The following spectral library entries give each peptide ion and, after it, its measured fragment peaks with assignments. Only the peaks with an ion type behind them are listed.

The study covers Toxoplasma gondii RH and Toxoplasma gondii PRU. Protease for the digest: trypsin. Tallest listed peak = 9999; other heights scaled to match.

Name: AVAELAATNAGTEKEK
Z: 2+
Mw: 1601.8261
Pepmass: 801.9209
mz: [1119.559,1048.520,977.485,1232.650,876.434,691.365,762.393,314.171,242.150,201.088,371.194,171.113,143.118]
intensity: [9999,5561,4641,1450,1180,1008,617,460,401,388,340,221,183]
ann: ["y11","y10","y9","y12","y8","y6","y7","internal AEL","b3","internal AE","b4","b2","a2"]
Match probability: 99%